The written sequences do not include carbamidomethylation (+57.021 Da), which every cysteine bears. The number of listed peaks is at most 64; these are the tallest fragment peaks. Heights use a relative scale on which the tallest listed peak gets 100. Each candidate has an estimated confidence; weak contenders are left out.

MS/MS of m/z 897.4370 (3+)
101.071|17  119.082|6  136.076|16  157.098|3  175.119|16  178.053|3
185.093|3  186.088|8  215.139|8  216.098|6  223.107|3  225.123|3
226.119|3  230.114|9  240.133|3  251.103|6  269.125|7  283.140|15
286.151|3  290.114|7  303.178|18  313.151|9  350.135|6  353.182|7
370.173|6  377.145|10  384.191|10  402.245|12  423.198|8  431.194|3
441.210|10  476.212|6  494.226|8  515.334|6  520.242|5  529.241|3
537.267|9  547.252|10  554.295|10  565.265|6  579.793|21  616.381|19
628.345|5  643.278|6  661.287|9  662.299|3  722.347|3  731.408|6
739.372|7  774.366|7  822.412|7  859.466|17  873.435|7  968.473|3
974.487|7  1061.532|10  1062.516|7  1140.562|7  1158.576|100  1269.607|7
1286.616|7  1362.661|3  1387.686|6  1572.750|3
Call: YSGSVAPANSALGQTQPSDQDTLVQR, firm, 99%
Modifications: none
Molecular formula: C112H180N34O43
Error: -1.9 ppm
Share of listed intensity explained: 76%
Bond coverage: 15 of 25
Taxon: Homo sapiens
Explained peaks: y(10) = 1158.576 | y(10)++ = 579.793 | y(5) = 616.381 | y(2) = 303.178 | immonium Q = 101.071 | y(7) = 859.466 | y(1) = 175.119 | immonium Y = 136.076 | internal-PAN = 283.140 | y(3) = 402.245 | internal-PANSAL = 554.295 | y(9) = 1061.532 | b(4)-H2O = 377.145 | b(6)-H2O = 547.252 | internal-PANSA = 441.210 | a(6) = 537.267 | internal-QPS = 313.151 | internal-QT = 230.114 | internal-AN = 186.088 | internal-TL = 215.139 | b(5) = 494.226 | y(11)-NH3 = 1269.607 | y(8) = 974.487 | y(10)-H2O = 1140.562 | b(3)-H2O = 290.114 | y(6) = 731.408 | internal-PANS = 370.173 | y(12) = 1387.686 | b(2) = 251.103 | b(6) = 565.265 | b(5)-H2O = 476.212 | y(4) = 515.334 | internal-QP = 226.119 | internal-PS = 185.093 | y(2)-NH3 = 286.151 | internal-APA = 240.133 | y(14) = 1572.750 | internal-PS-CO = 157.098 | a(2) = 223.107

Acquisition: The sample is from Homo sapiens. Which fragmentation method? HCD.